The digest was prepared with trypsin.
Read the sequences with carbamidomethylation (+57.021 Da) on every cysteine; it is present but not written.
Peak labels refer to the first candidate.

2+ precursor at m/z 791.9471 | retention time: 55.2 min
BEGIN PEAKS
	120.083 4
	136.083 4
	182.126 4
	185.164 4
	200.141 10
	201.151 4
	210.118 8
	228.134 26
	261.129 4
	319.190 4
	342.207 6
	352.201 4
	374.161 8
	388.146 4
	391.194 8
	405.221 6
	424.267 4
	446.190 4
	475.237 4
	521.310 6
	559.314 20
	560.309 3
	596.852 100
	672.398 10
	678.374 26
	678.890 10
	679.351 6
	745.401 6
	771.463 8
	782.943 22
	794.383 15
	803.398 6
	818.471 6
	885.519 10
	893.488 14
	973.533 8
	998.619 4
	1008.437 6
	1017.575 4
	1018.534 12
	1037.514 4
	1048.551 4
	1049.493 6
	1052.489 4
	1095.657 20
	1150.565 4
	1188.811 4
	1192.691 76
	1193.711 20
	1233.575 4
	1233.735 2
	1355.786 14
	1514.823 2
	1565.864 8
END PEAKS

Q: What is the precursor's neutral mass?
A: Taking the proton mass 1.00728 off the m/z and then multiplying by 2 gives 1581.880 Da.

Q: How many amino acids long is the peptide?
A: Length: 14 residues.

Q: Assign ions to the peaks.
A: {"y(5)": 559.31, "y(6)": 672.40, "y(7)": 771.46, "y(8)": 885.52, "y(9)": 998.62, "y(10)": 1095.66, "y(11)": 1192.69, "y(11)^2+": 596.85, "y(12)": 1355.79, "y(12)^2+": 678.37, "b(2)": 228.13, "b(3)": 391.19, "b(2)-18": 210.12, "b(3)-17": 374.16, "b(8)-18": 893.49, "a(2)": 200.14, "parent-18^2+": 782.94, "internal-PPINV": 521.31, "y(5) isotope": 560.31, "y(11) isotope": 1193.71}

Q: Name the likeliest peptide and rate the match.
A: QVYPPINVLPSLSR (prob. 99%)